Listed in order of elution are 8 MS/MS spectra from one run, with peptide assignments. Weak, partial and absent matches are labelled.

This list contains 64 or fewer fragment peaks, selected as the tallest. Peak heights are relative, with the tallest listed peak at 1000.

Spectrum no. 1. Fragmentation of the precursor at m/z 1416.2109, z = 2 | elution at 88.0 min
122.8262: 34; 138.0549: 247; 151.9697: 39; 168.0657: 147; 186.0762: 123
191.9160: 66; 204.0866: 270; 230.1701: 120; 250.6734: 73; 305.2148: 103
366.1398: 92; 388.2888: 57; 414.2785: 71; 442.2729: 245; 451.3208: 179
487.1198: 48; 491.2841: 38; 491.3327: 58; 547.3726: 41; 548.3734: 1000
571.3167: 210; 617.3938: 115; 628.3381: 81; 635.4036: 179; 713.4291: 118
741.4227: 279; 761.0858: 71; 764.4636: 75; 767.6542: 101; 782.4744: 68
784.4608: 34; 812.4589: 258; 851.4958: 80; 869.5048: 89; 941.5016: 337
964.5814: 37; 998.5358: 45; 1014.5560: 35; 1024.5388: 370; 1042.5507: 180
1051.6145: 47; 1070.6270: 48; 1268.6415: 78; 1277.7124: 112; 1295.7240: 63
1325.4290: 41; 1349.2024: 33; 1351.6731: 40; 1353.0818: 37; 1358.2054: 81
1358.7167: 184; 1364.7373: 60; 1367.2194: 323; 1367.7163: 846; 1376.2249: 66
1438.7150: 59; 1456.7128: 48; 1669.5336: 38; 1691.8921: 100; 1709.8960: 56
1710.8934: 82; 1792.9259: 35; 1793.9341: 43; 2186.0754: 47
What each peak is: y1+ (451.3208), y2+ (548.3734), y3+ (635.4036), y4+ (782.4744), b1+ (442.2729), b2+ (571.3167), b3+ (628.3381), b4+ (741.4227), b5+ (812.4589), b6+ (941.5016), b7+ (1042.5507), b9+ (1268.6415), b11+ (1456.7128), y3-H2O+ (617.3938), y4-H2O+ (764.4636), y5-H3PO4+ (851.4958), y6-H3PO4+ (964.5814), y7-H3PO4+ (1051.6145), y9-H3PO4+ (1277.7124), y10-H3PO4+ (1364.7373), y13-H3PO4+ (1691.8921), y14-H3PO4+ (1792.9259), b7-H2O+ (1024.5388), b10-H2O+ (1351.6731), b11-H2O+ (1438.7150), b18-H3PO4+ (2186.0754), a1+ (414.2785), a4+ (713.4291), a5+ (784.4608), a7+ (1014.5560), precursor-H3PO4++ (1367.2194), cleaved tag (305.2148), precursor-H3PO4++ M+1 (1367.7163), y14-H3PO4+ M+1 (1793.9341)
Plausible peptides: {"[TMTpro]-HEGLAETPETSPESLS[Phospho]FSPK[TMTpro]": "uncertain", "[TMTpro]-HEGLAETPETSPES[Phospho]LSFSPK[TMTpro]": "outside chance", "[TMTpro]-HEGLAETPETS[Phospho]PESLSFSPK[TMTpro]": "outside chance", "[TMTpro]-HEGLAETPETSPESLSFS[Phospho]PK[TMTpro]": "outside chance"}
Neutral mass: 2830.407 Da

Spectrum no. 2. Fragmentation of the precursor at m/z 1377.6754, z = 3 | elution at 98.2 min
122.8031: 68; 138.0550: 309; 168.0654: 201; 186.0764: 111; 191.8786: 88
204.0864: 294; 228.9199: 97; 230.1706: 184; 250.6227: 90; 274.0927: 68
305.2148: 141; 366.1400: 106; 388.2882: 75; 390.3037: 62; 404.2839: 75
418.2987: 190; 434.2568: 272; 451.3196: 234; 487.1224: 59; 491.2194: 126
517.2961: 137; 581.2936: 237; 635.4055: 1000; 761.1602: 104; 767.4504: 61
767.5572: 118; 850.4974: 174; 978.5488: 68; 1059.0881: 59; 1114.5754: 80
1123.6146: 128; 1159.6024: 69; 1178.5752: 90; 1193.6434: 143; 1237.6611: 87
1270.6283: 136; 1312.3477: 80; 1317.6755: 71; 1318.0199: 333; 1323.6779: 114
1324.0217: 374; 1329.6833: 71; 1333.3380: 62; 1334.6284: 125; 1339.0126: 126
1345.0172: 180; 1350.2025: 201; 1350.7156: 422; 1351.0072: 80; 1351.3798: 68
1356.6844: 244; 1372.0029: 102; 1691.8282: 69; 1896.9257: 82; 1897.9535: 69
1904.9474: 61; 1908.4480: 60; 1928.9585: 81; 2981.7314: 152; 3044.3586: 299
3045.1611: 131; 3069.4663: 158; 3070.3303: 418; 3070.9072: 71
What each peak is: y1+ (451.3196), y3+ (635.4055), y5+ (850.4974), y6+ (978.5488), y8+ (1193.6434), y22++ (1350.2025), b1+ (434.2568), b2+ (581.2936), b8+ (1178.5752), b2-CH4SO+ (517.2961), b8-CH4SO+ (1114.5754), b10-H3PO4+ (1334.6284), precursor-H3PO4+++ (1345.0172), precursor-NH3+++ (1372.0029), cleaved tag (305.2148), y22++ M+1 (1350.7156)
Plausible peptides: {"[TMTpro]-EM[Oxidation]PGSNIESS[Phospho]PEVEERPAVLSALDQSQSQPSK[TMTpro]": "favoured", "[TMTpro]-EM[Oxidation]PGSNIES[Phospho]SPEVEERPAVLSALDQSQSQPSK[TMTpro]": "outside chance", "[TMTpro]-EM[Oxidation]PGS[Phospho]NIESSPEVEERPAVLSALDQSQSQPSK[TMTpro]": "outside chance"}
Neutral mass: 4130.004 Da

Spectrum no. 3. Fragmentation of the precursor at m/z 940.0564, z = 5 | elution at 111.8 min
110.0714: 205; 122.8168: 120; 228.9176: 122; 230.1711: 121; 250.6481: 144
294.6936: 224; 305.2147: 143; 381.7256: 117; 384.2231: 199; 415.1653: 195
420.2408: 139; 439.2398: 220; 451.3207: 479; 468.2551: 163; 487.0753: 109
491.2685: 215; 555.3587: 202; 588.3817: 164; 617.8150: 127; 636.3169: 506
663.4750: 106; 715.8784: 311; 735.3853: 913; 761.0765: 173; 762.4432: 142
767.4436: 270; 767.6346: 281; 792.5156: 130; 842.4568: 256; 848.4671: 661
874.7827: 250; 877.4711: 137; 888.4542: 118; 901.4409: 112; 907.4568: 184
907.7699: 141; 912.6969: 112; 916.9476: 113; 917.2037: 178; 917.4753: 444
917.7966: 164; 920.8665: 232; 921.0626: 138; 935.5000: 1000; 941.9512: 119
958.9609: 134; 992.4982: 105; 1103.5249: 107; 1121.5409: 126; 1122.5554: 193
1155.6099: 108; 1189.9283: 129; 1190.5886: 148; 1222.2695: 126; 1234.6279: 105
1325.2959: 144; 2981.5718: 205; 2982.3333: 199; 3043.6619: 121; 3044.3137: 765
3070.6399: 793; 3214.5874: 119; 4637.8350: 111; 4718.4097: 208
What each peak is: y1+ (451.3207), y2+ (588.3817), y2++ (294.6936), y4+ (762.4432), y4++ (381.7256), b1+ (420.2408), b3+ (636.3169), b4+ (735.3853), b5+ (848.4671), b6+ (935.5000), b9+ (1234.6279), y7-NH3+ (1103.5249), PMAD internal (415.1653), imm. H (110.0714), cleaved tag (305.2147)
Plausible peptides: {"[TMTpro]-DSEVLSPMADES[Phospho]LAVSHK[TMTpro]DSLEAS[Phospho]PVLEDNSSHK[TMTpro]": "outside chance", "[TMTpro]-DSEVLSPMADESLAVS[Phospho]HK[TMTpro]DSLEAS[Phospho]PVLEDNSSHK[TMTpro]": "outside chance", "[TMTpro]-DSEVLSPMADESLAVSHK[TMTpro]DS[Phospho]LEAS[Phospho]PVLEDNSSHK[TMTpro]": "outside chance", "[TMTpro]-DSEVLSPMADES[Phospho]LAVS[Phospho]HK[TMTpro]DSLEASPVLEDNSSHK[TMTpro]": "outside chance"}
Neutral mass: 4695.246 Da

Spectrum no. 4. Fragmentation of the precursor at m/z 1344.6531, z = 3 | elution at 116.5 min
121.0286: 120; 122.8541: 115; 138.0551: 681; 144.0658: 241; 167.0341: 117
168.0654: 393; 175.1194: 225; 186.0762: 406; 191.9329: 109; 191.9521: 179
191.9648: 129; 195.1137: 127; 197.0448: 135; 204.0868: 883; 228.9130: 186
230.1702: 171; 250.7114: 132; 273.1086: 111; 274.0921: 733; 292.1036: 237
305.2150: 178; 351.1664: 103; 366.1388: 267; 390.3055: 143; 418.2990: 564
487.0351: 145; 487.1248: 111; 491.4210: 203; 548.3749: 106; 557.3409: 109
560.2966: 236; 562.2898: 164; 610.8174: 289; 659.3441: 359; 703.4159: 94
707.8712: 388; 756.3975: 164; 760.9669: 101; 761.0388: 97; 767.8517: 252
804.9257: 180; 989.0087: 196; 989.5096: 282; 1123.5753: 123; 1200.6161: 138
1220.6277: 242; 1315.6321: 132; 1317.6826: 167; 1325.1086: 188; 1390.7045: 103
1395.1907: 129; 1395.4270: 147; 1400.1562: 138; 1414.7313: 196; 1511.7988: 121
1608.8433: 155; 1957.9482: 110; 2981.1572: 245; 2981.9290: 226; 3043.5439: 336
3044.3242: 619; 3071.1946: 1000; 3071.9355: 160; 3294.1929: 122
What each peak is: y1+ (175.1194), y5+ (557.3409), y10+ (1123.5753), y10++ (562.2898), y11+ (1220.6277), y11++ (610.8174), y12+ (1317.6826), y12++ (659.3441), y13+ (1414.7313), y13++ (707.8712), y14+ (1511.7988), y14++ (756.3975), y15+ (1608.8433), y15++ (804.9257), y19++ (989.0087), b16-H3PO4+ (1957.9482), cleaved tag (305.2150), y19++ M+1 (989.5096)
Plausible peptides: {"[TMTpro]-T[Phospho]LGSQSFNTSDSTMLTPPSSPPPPPPPNEEPATLR": "uncertain", "[TMTpro]-TLGSQS[Phospho]FNTSDSTMLTPPSSPPPPPPPNEEPATLR": "outside chance", "[TMTpro]-TLGS[Phospho]QSFNTSDSTMLTPPSSPPPPPPPNEEPATLR": "outside chance"}
Neutral mass: 4030.937 Da

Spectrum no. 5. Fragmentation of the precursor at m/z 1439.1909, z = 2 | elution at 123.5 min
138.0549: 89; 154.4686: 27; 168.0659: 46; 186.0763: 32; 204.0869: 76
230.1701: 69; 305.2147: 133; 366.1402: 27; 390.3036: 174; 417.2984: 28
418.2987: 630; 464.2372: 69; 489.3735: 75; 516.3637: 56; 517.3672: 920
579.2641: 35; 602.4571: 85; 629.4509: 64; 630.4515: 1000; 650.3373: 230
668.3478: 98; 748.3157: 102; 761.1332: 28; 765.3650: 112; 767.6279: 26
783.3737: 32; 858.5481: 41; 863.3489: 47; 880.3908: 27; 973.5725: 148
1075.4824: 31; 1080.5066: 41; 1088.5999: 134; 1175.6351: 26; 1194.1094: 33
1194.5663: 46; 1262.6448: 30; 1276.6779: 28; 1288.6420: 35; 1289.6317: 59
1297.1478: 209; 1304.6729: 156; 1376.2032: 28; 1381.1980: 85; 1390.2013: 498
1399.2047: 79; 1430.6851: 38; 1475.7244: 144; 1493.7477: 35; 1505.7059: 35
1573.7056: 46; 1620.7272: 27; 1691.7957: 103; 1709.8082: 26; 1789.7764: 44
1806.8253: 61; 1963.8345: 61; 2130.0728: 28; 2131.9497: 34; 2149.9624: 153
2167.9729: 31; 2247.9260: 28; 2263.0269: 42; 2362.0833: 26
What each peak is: y6+ (748.3157), y7+ (863.3489), y14+ (1573.7056), y16+ (1789.7764), y20+ (2247.9260), b1+ (418.2987), b2+ (517.3672), b3+ (630.4515), b5+ (858.5481), b6+ (973.5725), b7+ (1088.5999), b8+ (1175.6351), b9+ (1304.6729), b17+ (2130.0728), b19++ (1194.1094), b20++ (1262.6448), y6-H3PO4+ (650.3373), y7-H3PO4+ (765.3650), y8-H3PO4+ (880.3908), y10-H3PO4+ (1080.5066), y14-H3PO4+ (1475.7244), y16-H3PO4+ (1691.7957), y17-H3PO4+ (1806.8253), y20-H3PO4+ (2149.9624), y20-H3PO4++ (1075.4824), y21-H3PO4+ (2263.0269), y22-H3PO4+ (2362.0833), b21-H3PO4++ (1297.1478), a1+ (390.3036), a2+ (489.3735), a3+ (602.4571), a9+ (1276.6779), precursor-H3PO4++ (1390.2013), precursor-NH3++ (1430.6851), cleaved tag (305.2147)
Plausible peptides: {"[TMTpro]-LVLPMDDSEPALNSLDDTRHS[Phospho]PA": "secure"}
Modifications: a TMTpro tag on the N-terminus and phosphorylation on S21; Calculated mass: 2876.3588 Da; Bonds covered: 12 of 22; Neutral mass: 2876.367 Da

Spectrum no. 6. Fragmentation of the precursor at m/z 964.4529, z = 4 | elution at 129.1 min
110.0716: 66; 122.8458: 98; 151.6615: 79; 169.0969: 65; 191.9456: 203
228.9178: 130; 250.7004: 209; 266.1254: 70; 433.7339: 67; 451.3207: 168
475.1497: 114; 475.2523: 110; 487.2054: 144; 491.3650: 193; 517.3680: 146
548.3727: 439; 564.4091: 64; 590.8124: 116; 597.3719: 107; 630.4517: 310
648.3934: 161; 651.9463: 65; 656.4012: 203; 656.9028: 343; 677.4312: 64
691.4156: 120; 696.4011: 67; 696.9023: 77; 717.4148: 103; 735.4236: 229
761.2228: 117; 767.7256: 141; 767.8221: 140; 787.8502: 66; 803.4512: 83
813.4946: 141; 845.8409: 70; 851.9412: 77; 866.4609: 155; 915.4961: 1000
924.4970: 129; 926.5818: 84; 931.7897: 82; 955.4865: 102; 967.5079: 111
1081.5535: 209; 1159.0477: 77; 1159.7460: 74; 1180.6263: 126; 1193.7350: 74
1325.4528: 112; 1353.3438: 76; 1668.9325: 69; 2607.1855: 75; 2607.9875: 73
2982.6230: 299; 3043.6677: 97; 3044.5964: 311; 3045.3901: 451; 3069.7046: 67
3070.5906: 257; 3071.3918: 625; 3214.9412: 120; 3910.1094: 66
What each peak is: y1+ (451.3207), y2+ (548.3727), y4+ (813.4946), y5+ (926.5818), y8+ (1193.7350), y8++ (597.3719), b3+ (648.3934), b4+ (735.4236), b5+ (866.4609), b6+ (967.5079), b7+ (1081.5535), b8+ (1180.6263), y10-H3PO4++ (696.4011), y12-H3PO4++ (803.4512), b4-H2O+ (717.4148), imm. H (110.0716), y10-H3PO4++ M+1 (696.9023)
Plausible peptides: {"[TMTpro]-LTESMTNVLEGDS[Phospho]M[Oxidation]DQDVES[Phospho]PVAIHQPK[TMTpro]": "probable"}
Modifications: a TMTpro tag on the N-terminus, phosphorylation on S13, oxidation on M14, phosphorylation on S20 and a TMTpro tag on K28; Calculated mass: 3853.7690 Da; Bonds covered: 11 of 27; Neutral mass: 3853.782 Da

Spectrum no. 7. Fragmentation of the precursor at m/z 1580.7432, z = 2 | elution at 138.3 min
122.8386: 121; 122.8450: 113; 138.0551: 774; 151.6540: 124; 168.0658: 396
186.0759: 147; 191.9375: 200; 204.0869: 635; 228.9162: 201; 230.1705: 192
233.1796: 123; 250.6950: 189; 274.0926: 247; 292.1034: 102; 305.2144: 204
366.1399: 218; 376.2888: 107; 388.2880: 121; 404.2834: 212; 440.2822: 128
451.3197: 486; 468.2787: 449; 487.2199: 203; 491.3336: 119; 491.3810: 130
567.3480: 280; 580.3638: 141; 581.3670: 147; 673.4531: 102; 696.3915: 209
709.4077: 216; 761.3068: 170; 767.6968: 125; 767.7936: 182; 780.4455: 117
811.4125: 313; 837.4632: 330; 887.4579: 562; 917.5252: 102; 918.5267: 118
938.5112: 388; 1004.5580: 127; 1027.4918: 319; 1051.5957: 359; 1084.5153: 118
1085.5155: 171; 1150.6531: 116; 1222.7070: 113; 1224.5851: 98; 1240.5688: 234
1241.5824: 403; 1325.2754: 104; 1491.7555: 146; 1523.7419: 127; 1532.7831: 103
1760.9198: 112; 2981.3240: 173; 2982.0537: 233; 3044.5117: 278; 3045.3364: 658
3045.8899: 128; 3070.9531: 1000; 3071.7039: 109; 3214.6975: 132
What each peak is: y1+ (451.3197), y2+ (580.3638), y3+ (709.4077), y4+ (780.4455), y5+ (837.4632), y6+ (938.5112), y7+ (1051.5957), y8+ (1150.6531), b1+ (468.2787), b2+ (567.3480), b3+ (696.3915), b4+ (811.4125), b6+ (1027.4918), b7+ (1084.5153), b9-H3PO4+ (1240.5688), a1+ (440.2822), cleaved tag (305.2144)
Plausible peptides: {"[TMTpro]-YVEDTDGSS[Phospho]PEDLM[Oxidation]AVLTGAEEK[TMTpro]": "favoured", "[TMTpro]-YVEDTDGS[Phospho]SPEDLM[Oxidation]AVLTGAEEK[TMTpro]": "outside chance"}
Neutral mass: 3159.472 Da

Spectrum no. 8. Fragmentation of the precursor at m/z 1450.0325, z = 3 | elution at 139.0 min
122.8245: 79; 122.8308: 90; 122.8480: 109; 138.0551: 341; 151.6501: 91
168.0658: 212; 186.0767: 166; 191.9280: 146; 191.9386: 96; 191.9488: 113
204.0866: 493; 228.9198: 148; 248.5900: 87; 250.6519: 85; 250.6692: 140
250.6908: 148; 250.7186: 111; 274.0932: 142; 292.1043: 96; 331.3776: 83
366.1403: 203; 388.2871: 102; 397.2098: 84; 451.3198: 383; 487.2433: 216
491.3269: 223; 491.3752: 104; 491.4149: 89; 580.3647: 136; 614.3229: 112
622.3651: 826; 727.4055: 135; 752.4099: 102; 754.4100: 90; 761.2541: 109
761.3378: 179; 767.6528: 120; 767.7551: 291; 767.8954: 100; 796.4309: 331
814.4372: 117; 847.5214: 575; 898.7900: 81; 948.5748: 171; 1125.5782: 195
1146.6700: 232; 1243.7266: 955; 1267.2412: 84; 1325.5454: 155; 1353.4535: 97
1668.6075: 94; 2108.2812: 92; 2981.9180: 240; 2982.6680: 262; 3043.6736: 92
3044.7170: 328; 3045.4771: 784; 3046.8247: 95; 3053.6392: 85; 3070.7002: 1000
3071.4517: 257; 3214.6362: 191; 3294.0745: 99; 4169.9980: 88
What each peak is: y1+ (451.3198), y2+ (580.3647), y5+ (847.5214), y6+ (948.5748), y8+ (1146.6700), y9+ (1243.7266), y9++ (622.3651), b3+ (614.3229), b4+ (727.4055), b5+ (814.4372), b5-H2O+ (796.4309), PPTT internal (397.2098)
Plausible peptides: {"[TMTpro]-GHDLSPLASDILTNTS[Phospho]GSM[Oxidation]DEGDDYLPPTTPAVEK[TMTpro]": "outside chance", "[TMTpro]-GHDLSPLASDILTNTSGS[Phospho]M[Oxidation]DEGDDYLPPTTPAVEK[TMTpro]": "outside chance", "[TMTpro]-GHDLSPLAS[Phospho]DILTNTSGSM[Oxidation]DEGDDYLPPTTPAVEK[TMTpro]": "outside chance", "[TMTpro]-GHDLSPLASDILT[Phospho]NTSGSM[Oxidation]DEGDDYLPPTTPAVEK[TMTpro]": "outside chance"}
Neutral mass: 4347.076 Da

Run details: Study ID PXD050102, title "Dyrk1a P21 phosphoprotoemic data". The sample originates from Mus musculus. For digestion, trypsin was used. Fragment spectra were generated by HCD and measured on Orbitrap Fusion.